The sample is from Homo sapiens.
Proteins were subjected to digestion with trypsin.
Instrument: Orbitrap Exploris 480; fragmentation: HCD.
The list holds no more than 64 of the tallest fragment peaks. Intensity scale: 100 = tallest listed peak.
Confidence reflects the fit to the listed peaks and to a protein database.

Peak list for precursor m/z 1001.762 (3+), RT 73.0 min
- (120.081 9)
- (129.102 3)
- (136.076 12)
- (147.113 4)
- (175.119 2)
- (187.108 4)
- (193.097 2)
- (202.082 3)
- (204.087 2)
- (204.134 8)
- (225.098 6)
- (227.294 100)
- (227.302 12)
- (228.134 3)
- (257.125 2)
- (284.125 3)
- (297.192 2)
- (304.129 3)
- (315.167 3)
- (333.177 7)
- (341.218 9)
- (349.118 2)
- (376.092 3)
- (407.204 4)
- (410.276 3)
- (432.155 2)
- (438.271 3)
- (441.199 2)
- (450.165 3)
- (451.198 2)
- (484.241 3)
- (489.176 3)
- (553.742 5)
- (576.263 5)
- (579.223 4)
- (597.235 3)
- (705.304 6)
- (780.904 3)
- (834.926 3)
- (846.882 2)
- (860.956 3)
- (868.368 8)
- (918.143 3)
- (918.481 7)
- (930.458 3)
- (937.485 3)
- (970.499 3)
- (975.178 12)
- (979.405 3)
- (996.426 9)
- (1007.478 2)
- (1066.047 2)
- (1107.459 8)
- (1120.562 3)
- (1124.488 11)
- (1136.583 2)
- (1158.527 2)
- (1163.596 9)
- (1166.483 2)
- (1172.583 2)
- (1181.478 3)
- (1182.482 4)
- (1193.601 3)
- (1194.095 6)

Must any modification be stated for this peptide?
Yes. The peptide carries the following: oxidation on M3.

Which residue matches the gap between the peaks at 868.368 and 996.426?
Difference 128.058, in line with glutamine (Q) (residue mass 128.059).

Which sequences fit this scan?
NSM[+15.9949]TFSGPVEDMFGYTVQQYENEEGK (almost certain)

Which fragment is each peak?
y1	147.113
y2	204.134
y3	333.177
y5	576.263
y6	705.304
y7	868.368
y8	996.426
y9	1124.488
b2	202.082
b3	349.118
b4	450.165
b5	597.235
b11	1181.478
y1-H2O	129.102
y2-NH3	187.108
y3-H2O	315.167
y8-NH3	979.405
y9-NH3	1107.459
y9-H2O++	553.742
b4-H2O	432.155
b5-H2O	579.223
internal PVED	441.199
immonium F	120.081
immonium Y	136.076
b11 isotope	1182.482